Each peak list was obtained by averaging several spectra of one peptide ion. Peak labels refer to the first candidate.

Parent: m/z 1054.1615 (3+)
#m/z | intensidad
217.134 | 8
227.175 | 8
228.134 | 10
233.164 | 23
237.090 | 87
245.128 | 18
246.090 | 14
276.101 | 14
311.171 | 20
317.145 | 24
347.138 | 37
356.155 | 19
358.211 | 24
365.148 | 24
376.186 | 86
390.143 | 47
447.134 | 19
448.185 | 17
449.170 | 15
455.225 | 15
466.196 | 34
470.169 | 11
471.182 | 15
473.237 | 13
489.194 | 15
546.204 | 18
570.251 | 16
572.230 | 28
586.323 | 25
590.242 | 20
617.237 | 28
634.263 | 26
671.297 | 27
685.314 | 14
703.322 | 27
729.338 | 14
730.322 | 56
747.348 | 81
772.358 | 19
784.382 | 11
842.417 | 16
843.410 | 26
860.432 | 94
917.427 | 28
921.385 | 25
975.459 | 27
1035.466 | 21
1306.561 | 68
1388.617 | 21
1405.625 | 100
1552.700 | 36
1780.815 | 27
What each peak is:
237.090: y2
365.148: y3
466.196: y4
276.101: b3
390.143: b4
634.263: b6
747.348: b7
860.432: b8
975.459: b9
1306.561: b12
1405.625: b13
1552.700: b14
1780.815: b16
347.138: y3-H2O
448.185: y4-H2O
449.170: y4-NH3
470.169: b5-NH3
617.237: b6-NH3
729.338: b7-H2O
730.322: b7-NH3
842.417: b8-H2O
843.410: b8-NH3
217.134: internal PF-CO
227.175: internal LL
228.134: internal GAV
245.128: internal PF
246.090: internal MN
317.145: internal TQS
358.211: internal PFL
376.186: internal FID
447.134: internal DSED
586.323: internal PFLLD
Top candidate: SGMNPFLLDSEDVFIDLLTDSGTGAVTQSM
Reliability: probable
Elemental formula: C136H214N32O50S2; Calculated mass: 3159.4628 Da; Share of listed intensity explained: 74%; From protein: Tryptophanase (tnaA, P0A853); Position in protein: 34-63; Protein's organism: Escherichia coli; Residues the ladder does not order: S1-M3, P5-F6, S10-D12, I15-D16, L17-V26, S29-M30

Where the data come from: Organism(s): Escherichia coli. The data were collected using HCD fragmentation.